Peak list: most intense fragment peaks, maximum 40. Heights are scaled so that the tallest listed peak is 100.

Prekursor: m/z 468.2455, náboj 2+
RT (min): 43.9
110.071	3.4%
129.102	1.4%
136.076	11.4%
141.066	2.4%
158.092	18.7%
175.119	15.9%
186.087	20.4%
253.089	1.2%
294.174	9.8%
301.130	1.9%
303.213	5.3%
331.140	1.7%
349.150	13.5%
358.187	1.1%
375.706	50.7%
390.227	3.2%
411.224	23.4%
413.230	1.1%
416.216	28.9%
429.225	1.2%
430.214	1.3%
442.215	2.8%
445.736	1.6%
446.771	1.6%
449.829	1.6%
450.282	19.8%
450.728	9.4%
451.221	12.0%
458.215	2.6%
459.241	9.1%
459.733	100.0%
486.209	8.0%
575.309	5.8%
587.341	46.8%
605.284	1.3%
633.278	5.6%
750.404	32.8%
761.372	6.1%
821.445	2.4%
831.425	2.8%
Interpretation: NAYHFKR
Match probability: 99%
Mods: none
Elemental formula: C43H62N14O10
Calculated monoisotopic mass: 934.4773 Da
Precursor error: -0.9 ppm
Bond coverage: 6 of 6
Neutral mass: 934.476 Da
Residues whose order the peaks leave open: none
Peak annotations: y1 (175.119), y2 (303.213), y3 (450.282), y4 (587.341), y4++ (294.174), y5 (750.404), y5++ (375.706), y6 (821.445), y6++ (411.224), b2 (186.087), b3 (349.150), b4 (486.209), b5 (633.278), b6 (761.372), b3-H2O (331.140), a2 (158.092), a4 (458.215), a5 (605.284), parent-H2O++ (459.241), parent-NH3++ (459.733), YH internal (301.130), HFK internal (413.230), imm H (110.071), imm Y (136.076)

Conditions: Conditions of this sample: run type: standard. Acquired with HCD fragmentation. Source: synthetic peptides.